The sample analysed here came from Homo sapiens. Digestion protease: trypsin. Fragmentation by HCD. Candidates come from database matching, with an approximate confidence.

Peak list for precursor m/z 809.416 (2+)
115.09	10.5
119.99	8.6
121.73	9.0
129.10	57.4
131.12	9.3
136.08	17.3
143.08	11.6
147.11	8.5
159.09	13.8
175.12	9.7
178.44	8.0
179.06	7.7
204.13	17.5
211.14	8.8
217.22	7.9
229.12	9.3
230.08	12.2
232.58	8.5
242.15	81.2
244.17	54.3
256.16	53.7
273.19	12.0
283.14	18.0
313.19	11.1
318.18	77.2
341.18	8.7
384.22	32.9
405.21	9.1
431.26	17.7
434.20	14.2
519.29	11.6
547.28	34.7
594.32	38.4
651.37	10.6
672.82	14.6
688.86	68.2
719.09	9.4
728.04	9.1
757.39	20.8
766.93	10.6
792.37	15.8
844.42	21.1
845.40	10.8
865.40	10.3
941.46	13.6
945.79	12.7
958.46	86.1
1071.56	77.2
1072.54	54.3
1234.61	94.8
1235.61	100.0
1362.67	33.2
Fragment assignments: a2 at 115.09, y1-18 at 129.10, imm(Y) at 136.08, b2 at 143.08, y1 at 147.11, y2 at 204.13, int. IQ at 242.15, b3 at 256.16, int. AIQ at 313.19, y3 at 318.18, b4 at 384.22, int. IQY at 405.21, y4 at 431.26, a5 at 519.29, b5 at 547.28, y5 at 594.32, y11-18^2 at 672.82, y6 at 757.39, y7 at 844.42, y8 at 958.46, y9 at 1071.56, y10 at 1234.61, y10 13C at 1235.61, y11 at 1362.67
Proposed peptide: AAIQYINSYYINGK
How sure: 99%
PTMs: none | Formula: C75H112N18O22 | Theoretical neutral mass: 1616.8199 Da | Bonds covered: 12 of 13 | Neutral mass: 1616.817 Da | Order not shown by the fragments: none